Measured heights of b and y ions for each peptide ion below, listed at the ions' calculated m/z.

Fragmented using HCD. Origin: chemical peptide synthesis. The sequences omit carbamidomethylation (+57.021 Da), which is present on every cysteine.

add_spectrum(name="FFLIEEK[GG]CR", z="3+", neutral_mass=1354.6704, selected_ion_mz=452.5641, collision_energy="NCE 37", mass_to_charge=np.array([175.119,289.147,295.144,335.150,408.228,474.732,577.287,706.330,835.373,948.457,1061.541]), h=np.array([19,1,38,34,9,3,31,46,100,38,3]), ann=["y1","y3++","b2","y2","b3","y6++","y3","y4","y5","y6","y7"])

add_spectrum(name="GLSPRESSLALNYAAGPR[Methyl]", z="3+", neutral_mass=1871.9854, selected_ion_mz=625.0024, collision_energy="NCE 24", mass_to_charge=np.array([171.113,189.135,258.145,286.187,324.677,343.209,381.698,414.246,438.240,464.248,473.759,485.283,499.767,511.299,556.309,613.330,648.346,694.862,727.373,730.381,762.389,765.899,808.431,814.405,851.947,875.473,927.489,946.510,998.527,1111.611,1225.654]), h=np.array([12,3,7,7,6,50,7,81,9,7,2,100,43,2,25,37,59,50,2,13,66,7,12,10,20,14,22,6,70,23,15]), ann=["b2","y1","b3","y2","y6++","y3","y7++","y4","y8++","b9++","y9++","y5","b10++","b5","b11++","b12++","y6","b13++","b7","b14++","y7","b15++","y15++","b8","y16++","y8","b9","y9","b10","b11","b12"])

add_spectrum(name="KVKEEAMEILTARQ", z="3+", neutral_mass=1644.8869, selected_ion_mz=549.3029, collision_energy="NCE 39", mass_to_charge=np.array([147.076,228.171,303.178,343.198,356.266,374.215,408.718,473.239,475.262,588.346,614.351,685.388,701.430,816.428,830.473,945.471,961.514,1058.555]), h=np.array([32,6,6,4,2,25,2,4,100,96,6,17,34,10,22,20,3,4]), ann=["y1","b2","y2","b6++","b3","y3","b7++","b8++","y4","y5","b5","b6","y6","b7","y7","b8","y8","b9"])

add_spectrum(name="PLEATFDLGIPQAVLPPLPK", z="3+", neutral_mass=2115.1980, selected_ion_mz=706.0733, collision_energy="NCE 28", mass_to_charge=np.array([147.113,211.144,244.166,340.187,411.224,481.805,512.271,530.332,551.355,659.340,664.439,763.508,774.367,834.545,887.451,944.472,962.603,1057.556,1059.656]), h=np.array([2,5,15,3,5,2,3,100,38,2,14,13,11,23,4,26,4,16,27]), ann=["y1","b2","y2","b3","b4","y9++","b5","y10++","y5","b6","y6","y7","b7","y8","b8","b9","y9","b10","y10"])

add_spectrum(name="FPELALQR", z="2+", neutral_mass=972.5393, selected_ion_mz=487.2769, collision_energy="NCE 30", mass_to_charge=np.array([175.119,245.128,303.178,374.171,413.743,416.262,487.299,600.383,729.425,826.478]), h=np.array([5,10,4,8,100,10,39,45,56,22]), ann=["y1","b2","y2","b3","y7++","y3","y4","y5","y6","y7"])

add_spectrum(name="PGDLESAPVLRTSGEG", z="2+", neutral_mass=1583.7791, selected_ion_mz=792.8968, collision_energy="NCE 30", mass_to_charge=np.array([155.081,270.108,383.193,450.183,458.248,512.235,568.309,599.267,606.284,662.349,670.304,719.368,755.381,818.437,866.425,915.489,979.509,986.527,1073.559,1135.611,1202.601,1315.685,1430.712,1487.734]), h=np.array([6,66,24,1,1,30,1,7,9,3,12,8,5,4,2,100,1,24,52,1,28,7,5,7]), ann=["b2","b3","b4","y5","y9++","b5","b11++","b6","y6","b13++","b7","y7","b15++","y8","b9","y9","b10","y10","y11","b11","y12","y13","y14","y15"])

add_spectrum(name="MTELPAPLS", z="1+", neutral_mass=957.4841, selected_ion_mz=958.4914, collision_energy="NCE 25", mass_to_charge=np.array([233.095,316.187,362.138,387.224,475.222,484.277,572.275,597.361,643.312,726.403,740.365,853.449]), h=np.array([3,54,20,3,23,100,8,9,27,1,5,12]), ann=["b2","y3","b3","y4","b4","y5","b5","y6","b6","y7","b7","b8"])

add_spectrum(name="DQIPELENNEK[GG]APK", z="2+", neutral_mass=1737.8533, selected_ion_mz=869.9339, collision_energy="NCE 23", mass_to_charge=np.array([244.093,244.166,315.203,357.177,557.341,583.272,691.849,696.356,748.391,800.426,812.420,825.399,914.469,1043.512,1156.596,1285.638,1382.691,1424.665,1495.702]), h=np.array([39,7,4,14,1,1,100,2,13,1,1,1,4,6,4,2,39,1,3]), ann=["b2","y2","y3","b3","y4","b5","y11++","b6","y12++","y6","y13++","b7","y7","y8","y9","y10","y11","b11","b12"])

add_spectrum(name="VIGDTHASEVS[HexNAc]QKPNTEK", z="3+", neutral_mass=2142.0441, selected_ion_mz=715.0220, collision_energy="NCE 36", mass_to_charge=np.array([147.113,213.160,377.203,491.246,505.251,588.299,623.315,694.352,716.394,778.384,910.427,1009.495]), h=np.array([4,14,9,5,4,100,20,21,21,16,18,19]), ann=["y1","b2","y3","y4","b10++","y5","b6","b7","y6","b13++","b9","b10"])

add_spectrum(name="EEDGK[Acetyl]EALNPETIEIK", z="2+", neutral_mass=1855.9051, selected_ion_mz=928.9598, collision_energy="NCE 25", mass_to_charge=np.array([147.113,260.197,389.239,502.324,601.246,603.371,713.893,730.289,799.917,801.326,829.467,914.410,943.509,1028.453,1056.594,1127.631,1256.673,1426.779,1483.800]), h=np.array([8,10,20,8,18,10,3,14,6,19,100,19,80,20,50,60,65,6,6]), ann=["y1","y2","y3","y4","b5","y5","y12++","b6","y14++","b7","y7","b8","y8","b9","y9","y10","y11","y12","y13"])